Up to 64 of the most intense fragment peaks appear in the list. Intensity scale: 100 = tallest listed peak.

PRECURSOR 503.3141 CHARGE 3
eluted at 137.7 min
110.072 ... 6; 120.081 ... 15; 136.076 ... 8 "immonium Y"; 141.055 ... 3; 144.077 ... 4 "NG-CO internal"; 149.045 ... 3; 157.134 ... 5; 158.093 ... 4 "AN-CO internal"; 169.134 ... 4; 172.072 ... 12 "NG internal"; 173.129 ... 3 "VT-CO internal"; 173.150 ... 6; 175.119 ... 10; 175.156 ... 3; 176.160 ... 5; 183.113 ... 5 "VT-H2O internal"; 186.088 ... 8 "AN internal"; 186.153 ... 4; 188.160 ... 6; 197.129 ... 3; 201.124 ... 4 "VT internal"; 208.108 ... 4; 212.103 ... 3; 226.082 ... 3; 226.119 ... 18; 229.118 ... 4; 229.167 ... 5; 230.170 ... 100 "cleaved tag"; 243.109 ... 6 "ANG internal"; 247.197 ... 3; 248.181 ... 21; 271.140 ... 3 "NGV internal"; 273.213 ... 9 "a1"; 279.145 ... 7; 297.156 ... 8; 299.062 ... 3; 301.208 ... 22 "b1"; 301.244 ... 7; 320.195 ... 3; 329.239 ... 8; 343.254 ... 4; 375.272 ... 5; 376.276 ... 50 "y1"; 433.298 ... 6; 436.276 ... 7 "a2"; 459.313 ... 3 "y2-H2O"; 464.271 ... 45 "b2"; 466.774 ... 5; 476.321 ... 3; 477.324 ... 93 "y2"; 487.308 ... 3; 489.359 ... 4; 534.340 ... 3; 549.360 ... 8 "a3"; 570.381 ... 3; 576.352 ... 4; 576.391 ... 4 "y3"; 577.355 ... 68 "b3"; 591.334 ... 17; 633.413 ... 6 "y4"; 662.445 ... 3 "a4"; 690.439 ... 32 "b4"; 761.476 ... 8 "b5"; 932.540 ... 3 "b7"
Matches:
1. (tmt)-AYLLANGVTK(tmt) (firm, 99%)
Elemental formula: C64[13C]8H120N14[15N]2O18; Theoretical neutral mass: 1506.9176 Da; Mass error: +1.9 ppm; Precursor neutral mass: 1506.920 Da; Order not fixed by the main ion series: none

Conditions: The sample derives from Emiliania huxleyi. Quantitative TMT proteomics of whole-cell Emiliania huxleyi proteome over a 24 hour light/dark cycle, and comparing calcifying C-cells with non-calcifying N-cells. The design samples time points across the diel cycle. Proteins were cut into peptides with trypsin. The instrument in this experiment was Q Exactive HF; ions were fragmented by HCD.